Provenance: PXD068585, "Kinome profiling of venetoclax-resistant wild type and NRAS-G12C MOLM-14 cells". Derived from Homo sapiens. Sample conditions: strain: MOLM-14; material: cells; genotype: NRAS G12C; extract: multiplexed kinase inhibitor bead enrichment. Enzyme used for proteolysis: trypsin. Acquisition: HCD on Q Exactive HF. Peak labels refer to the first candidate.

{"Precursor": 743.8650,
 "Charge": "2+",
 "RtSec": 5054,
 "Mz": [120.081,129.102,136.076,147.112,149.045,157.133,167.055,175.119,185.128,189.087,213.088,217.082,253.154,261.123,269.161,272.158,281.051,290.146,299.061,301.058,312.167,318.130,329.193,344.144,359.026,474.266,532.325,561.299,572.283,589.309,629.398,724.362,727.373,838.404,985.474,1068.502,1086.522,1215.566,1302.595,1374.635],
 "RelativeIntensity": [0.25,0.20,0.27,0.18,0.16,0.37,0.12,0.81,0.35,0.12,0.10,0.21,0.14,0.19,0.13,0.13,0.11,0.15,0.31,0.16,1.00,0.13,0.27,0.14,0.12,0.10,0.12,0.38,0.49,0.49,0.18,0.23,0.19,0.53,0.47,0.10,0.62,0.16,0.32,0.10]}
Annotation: 175.119 [y1+ +R], 290.146 [y2+ +D], 474.266 [y4+ +AI], 561.299 [y5+ +S], 724.362 [y6+ +Y], 838.404 [y7+ +N], 985.474 [y8+ +F], 1086.522 [y9+ +T], 1215.566 [y10+ +E], 1302.595 [y11+ +S], 185.128 [b2+ +LA], 272.158 [b3+ +S], 1068.502 [y9-H2O+], 157.133 [a2+], 189.087 [int(SE-CO)], 217.082 [int(SE)], 318.130 [int(SET)], 120.081 [immonium F], 136.076 [immonium Y]
Sequence: LASETFNYSAIDR [0.99]
Elemental formula: C65H99N17O23 | Cleavages seen: 10 of 12 | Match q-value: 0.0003 | Taxon: Homo sapiens | Precursor neutral mass: 1485.715 Da